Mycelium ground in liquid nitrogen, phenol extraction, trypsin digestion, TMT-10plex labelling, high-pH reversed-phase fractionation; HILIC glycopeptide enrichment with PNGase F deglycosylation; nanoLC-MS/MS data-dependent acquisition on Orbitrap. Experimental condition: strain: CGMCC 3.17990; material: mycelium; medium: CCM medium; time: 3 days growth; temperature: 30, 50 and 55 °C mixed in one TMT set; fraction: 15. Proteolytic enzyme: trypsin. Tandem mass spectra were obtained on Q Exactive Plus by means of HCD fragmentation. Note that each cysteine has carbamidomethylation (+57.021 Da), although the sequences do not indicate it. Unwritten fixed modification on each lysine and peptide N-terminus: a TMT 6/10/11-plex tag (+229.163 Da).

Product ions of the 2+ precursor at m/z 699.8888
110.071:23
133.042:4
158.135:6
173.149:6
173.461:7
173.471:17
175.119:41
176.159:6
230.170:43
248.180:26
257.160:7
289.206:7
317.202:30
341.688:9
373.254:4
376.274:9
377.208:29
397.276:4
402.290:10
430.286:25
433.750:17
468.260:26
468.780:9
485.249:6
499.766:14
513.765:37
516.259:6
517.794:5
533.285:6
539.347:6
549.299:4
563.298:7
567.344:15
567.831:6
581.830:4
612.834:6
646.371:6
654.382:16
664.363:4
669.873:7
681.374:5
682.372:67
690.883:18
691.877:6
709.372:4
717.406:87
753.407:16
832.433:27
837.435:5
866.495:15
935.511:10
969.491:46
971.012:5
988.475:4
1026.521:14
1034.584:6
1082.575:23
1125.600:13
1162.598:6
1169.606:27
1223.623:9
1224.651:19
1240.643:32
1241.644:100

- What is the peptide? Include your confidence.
  SLHDALCVVR, near certain

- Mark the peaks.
  - 110.071: imm H
- 133.042: imm C(cam)
- 175.119: y1
- 230.170: cleaved tag
- 257.160: y2-NH3
- 289.206: a1
- 317.202: b1
- 373.254: y3
- 377.208: b5++
- 402.290: a2
- 430.286: b2
- 433.750: b6++
- 485.249: y8++
- 513.765: b7++
- 516.259: y4-NH3
- 533.285: y4
- 539.347: a3
- 563.298: b8++
- 567.344: b3
- 612.834: b9++
- 646.371: y5
- 664.363: b4-H2O
- 682.372: b4
- 690.883: precursor-H2O++
- 717.406: y6
- 753.407: b5
- 832.433: y7
- 866.495: b6
- 969.491: y8
- 1026.521: b7
- 1082.575: y9
- 1125.600: b8
- 1224.651: b9

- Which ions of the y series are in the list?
  y1, y3, y4, y5, y6, y7, y8 and y9.

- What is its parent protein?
  T-complex protein 1 subunit delta (CTHT_0054460, G0SBR0, Chaetomium thermophilum), residues 421 to 430; the same sequence is also encoded elsewhere (other genes: 1).

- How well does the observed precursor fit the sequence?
  Computed m/z 699.8899, giving -1.5 ppm error.

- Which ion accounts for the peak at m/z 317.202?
  m/z 317.202 = b1; the first residue (S), charge 1+.